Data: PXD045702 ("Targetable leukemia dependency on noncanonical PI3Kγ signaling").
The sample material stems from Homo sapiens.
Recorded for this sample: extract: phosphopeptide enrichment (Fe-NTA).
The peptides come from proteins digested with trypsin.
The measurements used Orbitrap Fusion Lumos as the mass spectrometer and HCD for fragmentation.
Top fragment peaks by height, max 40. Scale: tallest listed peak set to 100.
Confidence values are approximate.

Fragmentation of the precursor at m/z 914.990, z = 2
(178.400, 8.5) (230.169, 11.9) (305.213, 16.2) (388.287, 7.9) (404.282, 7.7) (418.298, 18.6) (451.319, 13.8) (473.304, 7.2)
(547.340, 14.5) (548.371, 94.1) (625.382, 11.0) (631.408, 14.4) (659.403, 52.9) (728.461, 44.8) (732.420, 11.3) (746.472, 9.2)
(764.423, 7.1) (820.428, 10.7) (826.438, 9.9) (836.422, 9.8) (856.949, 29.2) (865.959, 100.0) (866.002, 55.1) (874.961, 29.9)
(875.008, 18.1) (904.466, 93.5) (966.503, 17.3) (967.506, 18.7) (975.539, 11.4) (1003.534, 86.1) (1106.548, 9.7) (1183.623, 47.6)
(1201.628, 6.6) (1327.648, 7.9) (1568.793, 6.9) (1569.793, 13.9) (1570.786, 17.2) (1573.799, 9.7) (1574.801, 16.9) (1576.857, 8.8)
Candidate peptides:
- [TMTpro]-LEGQGDVPT[Phospho]PK[TMTpro]: 0.99
Share of listed intensity explained: 54%
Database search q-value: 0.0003
Taxon: Homo sapiens
Order taken from the database: G3-Q4, G5-D6, P8-T9
Ion assignments:
ion	m/z
cleaved tag	305.213
b1	418.298
y1	451.319
b2	547.340
y2	548.371
y3-H3PO4	631.408
y4-H3PO4	728.461
b4	732.420
y4	826.438
parent-H3PO4^2+	866.002
b6	904.466
a7	975.539
b7	1003.534
b9-H3PO4	1183.623